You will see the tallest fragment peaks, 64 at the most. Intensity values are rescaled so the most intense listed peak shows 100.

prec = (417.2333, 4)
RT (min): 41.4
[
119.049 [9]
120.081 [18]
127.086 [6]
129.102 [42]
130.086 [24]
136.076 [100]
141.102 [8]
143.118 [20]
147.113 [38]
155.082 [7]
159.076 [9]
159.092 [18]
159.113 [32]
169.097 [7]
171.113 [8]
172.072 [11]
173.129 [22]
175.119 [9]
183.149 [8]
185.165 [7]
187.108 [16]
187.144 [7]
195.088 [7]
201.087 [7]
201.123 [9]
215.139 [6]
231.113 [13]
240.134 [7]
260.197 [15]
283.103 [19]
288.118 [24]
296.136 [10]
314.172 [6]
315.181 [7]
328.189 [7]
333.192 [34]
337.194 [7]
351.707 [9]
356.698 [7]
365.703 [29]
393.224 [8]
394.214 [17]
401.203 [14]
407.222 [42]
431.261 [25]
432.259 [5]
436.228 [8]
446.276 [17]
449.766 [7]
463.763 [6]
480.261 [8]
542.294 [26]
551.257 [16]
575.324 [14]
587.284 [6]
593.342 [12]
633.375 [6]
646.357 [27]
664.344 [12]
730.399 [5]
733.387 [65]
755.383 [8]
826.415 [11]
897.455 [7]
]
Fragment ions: y1-H2O (129.102) | y1-NH3 (130.086) | Imm-Y (136.076) | y1 (147.113) | b2 (159.076) | y2 (260.197) | b3 (296.136) | b7-H2O++ (356.698) | b7++ (365.703) | b8-H2O++ (407.222) | y4 (431.261) | b9-H2O++ (463.763) | b5 (480.261) | y5-NH3 (542.294) | b6 (593.342) | b7 (730.399)
First choice: TGHALLHTLYQGNLK (prob. 99%)
PTMs: none
Chemical formula: C75H120N22O21
Theoretical neutral mass: 1664.8998 Da
Share of listed intensity explained: 39%
Cleavages seen: 8 of 14
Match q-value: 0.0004
Measured neutral mass: 1664.904 Da
Residues whose order the peaks leave open: T1-G2, A4-L5, T8-Q11, G12-N13

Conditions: The digest was prepared with trypsin. Fragment spectra were generated by HCD and measured on Q Exactive.